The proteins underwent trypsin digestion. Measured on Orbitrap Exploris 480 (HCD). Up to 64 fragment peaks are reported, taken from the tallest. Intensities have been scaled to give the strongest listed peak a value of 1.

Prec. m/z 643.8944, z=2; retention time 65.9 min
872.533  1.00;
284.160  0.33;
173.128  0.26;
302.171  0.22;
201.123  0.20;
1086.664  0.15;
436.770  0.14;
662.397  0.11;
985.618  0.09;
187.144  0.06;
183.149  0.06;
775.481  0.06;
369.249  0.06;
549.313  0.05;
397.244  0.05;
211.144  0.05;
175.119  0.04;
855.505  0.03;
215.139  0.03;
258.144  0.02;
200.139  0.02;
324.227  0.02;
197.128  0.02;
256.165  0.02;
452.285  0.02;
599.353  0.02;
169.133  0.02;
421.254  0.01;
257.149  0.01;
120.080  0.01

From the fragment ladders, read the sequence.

The precursor at m/z 643.8944, charge 2+, has a neutral mass of 1285.774 Da.

Here is the y series, read from the C-terminus and starting from water plus a proton (19.018):
y1 175.119: +156.101 = R
y3 421.254: +246.135 = possibly F + V (order not shown)
y4 549.313: +128.059 = Q
y5 662.397: +113.084 = L/I
y6 775.481: +113.084 = L/I
y7 872.533: +97.052 = P
y8 985.618: +113.085 = L/I
y9 1086.664: +101.046 = T
From the final y ion to the full peptide (MH+): 200.12 = possibly L/I + S, or T + V (order not shown)

Reading the b ions from the N-terminus, with a proton (1.007) as the start:
b2 201.123: +200.116 = possibly L/I + S, or T + V (order not shown)
b3 302.171: +101.048 = T

Together the steps give [200.116]TLPLLQ[246.135]R, with each open stretch written as its mass. I and L are not distinguished.

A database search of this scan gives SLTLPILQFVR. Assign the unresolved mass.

200.116 = SL (calculated 200.116)
246.135 = FV (calculated 246.137)
Calculated mass 1285.776 Da; observed 1285.774 Da.

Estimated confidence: firm
Ion assignments: y1 175.119, y3 421.254, y4 549.313, y5 662.397, y6 775.481, y7 872.533, y7++ 436.770, y8 985.618, y9 1086.664, b2 201.123, b3 302.171, y7-NH3 855.505, b3-H2O 284.160, b4-H2O 397.244, a2 173.128, LP-CO internal 183.149, LT-CO internal 187.144, LT-H2O internal 197.128, LP internal 211.144, LT internal 215.139, LPI internal 324.227, PILQ internal 452.285, PILQF internal 599.353, immonium F 120.080